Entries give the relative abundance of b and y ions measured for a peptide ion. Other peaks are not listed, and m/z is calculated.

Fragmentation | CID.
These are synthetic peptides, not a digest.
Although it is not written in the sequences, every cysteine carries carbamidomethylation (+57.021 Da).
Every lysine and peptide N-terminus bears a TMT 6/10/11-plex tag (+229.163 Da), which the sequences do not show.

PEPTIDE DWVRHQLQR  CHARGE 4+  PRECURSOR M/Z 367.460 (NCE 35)
[175.12,0.13] "y1"
[208.63,0.02] "y3(2+)"
[272.66,0.10] "y4(2+)"
[303.18,0.45] "y2"
[308.51,0.22] "b5(3+)"
[312.85,0.02] "y7(3+)"
[341.19,0.04] "y5(2+)"
[345.20,0.73] "b1"
[351.19,0.32] "b6(3+)"
[374.88,0.80] "y8(3+)"
[388.89,0.08] "b7(3+)"
[393.73,0.29] "b4(2+)"
[416.26,0.24] "y3"
[419.24,0.44] "y6(2+)"
[431.57,0.05] "b8(3+)"
[462.26,1.00] "b5(2+)"
[468.78,0.18] "y7(2+)"
[526.29,0.43] "b6(2+)"
[531.28,0.10] "b2"
[544.32,0.10] "y4"
[561.82,0.02] "y8(2+)"
[582.83,0.04] "b7(2+)"
[630.34,0.02] "b3"
[646.86,0.01] "b8(2+)"
[786.45,0.04] "b4"

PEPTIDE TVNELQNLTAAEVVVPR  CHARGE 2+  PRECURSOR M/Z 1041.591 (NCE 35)
[331.22,0.17] "b1"
[371.24,0.17] "y3"
[430.29,0.25] "b2"
[470.31,0.18] "y4"
[471.27,0.03] "y9(2+)"
[527.82,0.02] "y10(2+)"
[544.33,0.33] "b3"
[569.38,0.65] "y5"
[584.84,0.04] "y11(2+)"
[648.87,0.03] "y12(2+)"
[673.37,1.00] "b4"
[698.42,0.19] "y6"
[769.46,0.37] "y7"
[786.46,0.63] "b5"
[840.49,0.41] "y8"
[914.51,0.63] "b6"
[941.54,0.71] "y9"
[1028.56,0.26] "b7"
[1054.63,0.27] "y10"
[1141.64,0.54] "b8"
[1168.67,0.67] "y11"
[1242.69,0.28] "b9"
[1296.73,0.77] "y12"
[1313.73,0.24] "b10"
[1384.76,0.20] "b11"
[1409.81,0.74] "y13"
[1513.81,0.40] "b12"
[1538.85,0.25] "y14"
[1612.87,0.21] "b13"
[1652.90,0.58] "y15"
[1711.94,0.30] "b14"
[1751.96,0.27] "y16"
[1811.01,0.29] "b15"
[1908.06,0.07] "b16"

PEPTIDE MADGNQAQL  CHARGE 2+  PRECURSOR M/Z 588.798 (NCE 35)
[260.16,0.09] "y2"
[331.20,0.04] "y3"
[361.21,0.02] "b1"
[432.25,0.05] "b2"
[459.26,1.00] "y4"
[547.27,0.03] "b3"
[573.30,0.03] "y5"
[718.34,0.05] "b5"
[745.35,0.02] "y7"
[816.38,0.01] "y8"
[846.40,0.24] "b6"
[917.43,0.30] "b7"
[1045.49,0.01] "b8"

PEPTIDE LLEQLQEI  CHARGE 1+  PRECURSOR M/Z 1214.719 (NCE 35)
[343.25,0.02] "b1"
[456.34,0.08] "b2"
[585.38,0.24] "b3"
[713.44,0.45] "b4"
[826.52,0.50] "b5"
[872.47,0.01] "y7"
[954.58,0.64] "b6"
[1083.62,1.00] "b7"

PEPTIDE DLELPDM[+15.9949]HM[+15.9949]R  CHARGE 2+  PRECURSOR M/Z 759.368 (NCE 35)
[345.20,0.19] "b1"
[458.28,0.09] "b2"
[587.32,0.41] "b3"
[598.79,0.03] "b8(2+)"
[606.25,0.53] "y4"
[672.31,0.03] "b9(2+)"
[700.41,0.44] "b4"
[721.28,0.03] "y5"
[818.33,0.19] "y6"
[912.49,1.00] "b6"
[931.41,0.25] "y7"
[1059.52,0.03] "b7"
[1060.46,0.09] "y8"
[1173.54,0.12] "y9"
[1343.62,0.06] "b9"

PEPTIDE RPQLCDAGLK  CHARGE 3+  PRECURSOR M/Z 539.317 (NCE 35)
[306.19,0.01] "b3(2+)"
[362.74,0.02] "b4(2+)"
[376.28,0.16] "y1"
[386.27,0.03] "b1"
[442.75,0.05] "b5(2+)"
[483.32,0.02] "b2"
[489.36,0.07] "y2"
[500.27,1.00] "b6(2+)"
[503.28,0.86] "y7(2+)"
[546.38,0.15] "y3"
[564.30,0.05] "b8(2+)"
[615.84,0.04] "y9(2+)"
[617.42,0.38] "y4"
[620.84,0.04] "b9(2+)"
[732.45,0.08] "y5"
[892.48,0.02] "y6"
[999.52,0.03] "b6"